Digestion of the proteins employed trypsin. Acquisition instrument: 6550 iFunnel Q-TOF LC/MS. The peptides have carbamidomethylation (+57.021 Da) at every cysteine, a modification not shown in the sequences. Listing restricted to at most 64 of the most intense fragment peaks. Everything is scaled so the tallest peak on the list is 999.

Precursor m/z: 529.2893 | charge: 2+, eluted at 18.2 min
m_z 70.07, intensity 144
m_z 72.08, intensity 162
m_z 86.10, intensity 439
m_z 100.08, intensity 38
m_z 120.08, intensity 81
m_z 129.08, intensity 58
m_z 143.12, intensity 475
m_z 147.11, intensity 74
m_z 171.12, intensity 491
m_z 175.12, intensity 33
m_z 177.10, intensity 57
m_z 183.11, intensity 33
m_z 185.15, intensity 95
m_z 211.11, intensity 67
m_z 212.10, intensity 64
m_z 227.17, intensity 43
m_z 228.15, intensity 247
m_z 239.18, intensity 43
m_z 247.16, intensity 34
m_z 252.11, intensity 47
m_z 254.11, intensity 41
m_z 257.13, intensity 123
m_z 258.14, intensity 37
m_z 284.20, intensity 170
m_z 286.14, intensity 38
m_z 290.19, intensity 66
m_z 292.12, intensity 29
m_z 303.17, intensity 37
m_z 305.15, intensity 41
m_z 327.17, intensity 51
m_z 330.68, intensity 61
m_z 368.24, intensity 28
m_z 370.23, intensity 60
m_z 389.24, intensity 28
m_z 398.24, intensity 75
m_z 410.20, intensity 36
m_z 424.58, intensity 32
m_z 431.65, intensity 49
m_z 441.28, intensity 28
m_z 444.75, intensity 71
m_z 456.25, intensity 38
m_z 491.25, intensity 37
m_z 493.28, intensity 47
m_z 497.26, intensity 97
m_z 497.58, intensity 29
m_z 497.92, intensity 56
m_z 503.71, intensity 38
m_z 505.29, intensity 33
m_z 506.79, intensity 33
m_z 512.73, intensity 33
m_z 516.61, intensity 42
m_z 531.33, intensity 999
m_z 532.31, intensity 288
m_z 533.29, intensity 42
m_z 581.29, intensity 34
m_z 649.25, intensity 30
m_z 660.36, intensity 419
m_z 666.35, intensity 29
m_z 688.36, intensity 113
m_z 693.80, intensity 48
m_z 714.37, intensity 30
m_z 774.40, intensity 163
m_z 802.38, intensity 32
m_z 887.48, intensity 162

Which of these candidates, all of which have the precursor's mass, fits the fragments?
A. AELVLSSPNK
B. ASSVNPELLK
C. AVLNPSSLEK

The answer is C. Matched fragment ions of the b and y series: 1 for A, 1 for B and 9 for C.

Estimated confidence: 0.90
Ions assigned: 70.07: Imm-P; 72.08: Imm-V; 86.10: Imm-L/I; 143.12: a2; 147.11: y1; 171.12: b2; 212.10: int. NP; 258.14: y2-H2O; 284.20: b3; 330.68: y6 2+; 389.24: y3; 398.24: b4; 660.36: y6; 774.40: y7; 887.48: y8